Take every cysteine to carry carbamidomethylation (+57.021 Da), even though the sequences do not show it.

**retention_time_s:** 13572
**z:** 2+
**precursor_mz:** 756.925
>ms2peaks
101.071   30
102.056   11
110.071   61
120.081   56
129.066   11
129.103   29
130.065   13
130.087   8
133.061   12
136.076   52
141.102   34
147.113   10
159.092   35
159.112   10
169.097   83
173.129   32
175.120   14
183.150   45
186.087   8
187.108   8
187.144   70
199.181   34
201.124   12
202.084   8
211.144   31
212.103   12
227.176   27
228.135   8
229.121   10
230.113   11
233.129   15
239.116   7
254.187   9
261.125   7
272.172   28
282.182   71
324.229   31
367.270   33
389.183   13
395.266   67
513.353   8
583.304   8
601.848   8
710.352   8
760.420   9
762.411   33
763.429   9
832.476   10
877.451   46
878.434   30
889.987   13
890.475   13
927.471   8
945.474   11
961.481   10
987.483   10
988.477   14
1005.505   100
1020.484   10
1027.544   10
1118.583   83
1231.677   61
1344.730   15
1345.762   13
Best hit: APILIQDFETLPR (prob. 99%)
Molecular formula: C70H113N17O20; Share of listed intensity explained: 61%; Bond coverage: 9 of 12; Protein match: von Willebrand factor (VWF, P04275); Location: 1647-1659; Organism: Homo sapiens; Precursor neutral mass: 1511.835 Da; Residues the ladder does not order: A1-P2, F8-E9, T10-L11
Marked peaks:
- Q immonium, 101.071
- E immonium, 102.056
- F immonium, 120.081
- a2, 141.102
- b2, 169.097
- y1, 175.120
- int. PI-CO, 183.150
- int. IL-CO, 199.181
- int. PI, 211.144
- int. IL, 227.176
- a3, 254.187
- y2, 272.172
- b3, 282.182
- int. PIL, 324.229
- a4, 367.270
- b4, 395.266
- y6, 762.411
- y7, 877.451
- y8-H2O, 987.483
- y8-NH3, 988.477
- y8, 1005.505
- b9, 1027.544
- y9, 1118.583
- y10, 1231.677
- y11, 1344.730

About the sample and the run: Species: Homo sapiens. Fragmentation | HCD.